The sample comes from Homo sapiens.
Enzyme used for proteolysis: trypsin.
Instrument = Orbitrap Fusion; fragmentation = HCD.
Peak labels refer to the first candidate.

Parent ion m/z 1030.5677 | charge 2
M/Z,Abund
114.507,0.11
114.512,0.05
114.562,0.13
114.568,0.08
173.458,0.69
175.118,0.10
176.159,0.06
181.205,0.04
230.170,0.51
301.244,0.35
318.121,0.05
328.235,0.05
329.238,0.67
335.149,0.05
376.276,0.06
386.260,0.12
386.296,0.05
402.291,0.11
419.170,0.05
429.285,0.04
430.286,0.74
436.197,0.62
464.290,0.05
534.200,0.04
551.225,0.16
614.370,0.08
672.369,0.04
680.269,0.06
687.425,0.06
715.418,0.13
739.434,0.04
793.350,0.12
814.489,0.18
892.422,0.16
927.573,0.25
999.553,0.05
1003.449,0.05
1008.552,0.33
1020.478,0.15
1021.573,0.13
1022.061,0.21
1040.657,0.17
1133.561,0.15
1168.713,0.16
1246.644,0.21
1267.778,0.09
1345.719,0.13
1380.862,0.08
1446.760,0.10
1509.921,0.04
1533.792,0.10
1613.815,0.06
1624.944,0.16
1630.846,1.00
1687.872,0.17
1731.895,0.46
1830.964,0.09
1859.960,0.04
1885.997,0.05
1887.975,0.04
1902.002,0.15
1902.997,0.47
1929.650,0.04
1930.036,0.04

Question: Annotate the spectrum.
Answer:
175.118,y1
335.149,y2
436.197,y3
551.225,y4
680.269,y5
793.350,y6
892.422,y7
1020.478,y8
1133.561,y9
1246.644,y10
1345.719,y11
1446.760,y12
1533.792,y13
1630.846,y14
1731.895,y15
329.238,b1
430.286,b2
614.370,b4
715.418,b5
814.489,b6
927.573,b7
1040.657,b8
1168.713,b9
1267.778,b10
1380.862,b11
1509.921,b12
1624.944,b13
1885.997,b15
318.121,y2-NH3
419.170,y3-NH3
534.200,y4-NH3
1003.449,y8-NH3
1613.815,y14-NH3
301.244,a1
402.291,a2
687.425,a5
1022.061,p-NH3++
230.170,tag ion

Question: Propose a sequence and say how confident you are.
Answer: [TMT6plex]-VTPSTVLLQVLEDTC[Carbamidomethyl]R
Reliability: 99%

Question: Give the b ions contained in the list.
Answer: b1, b2, b4, b5, b6, b7, b8, b9, b10, b11, b12, b13 and b15.

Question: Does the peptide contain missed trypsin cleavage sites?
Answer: Missed cleavages: none.

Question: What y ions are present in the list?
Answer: y1, y2, y3, y4, y5, y6, y7, y8, y9, y10, y11, y12, y13, y14 and y15.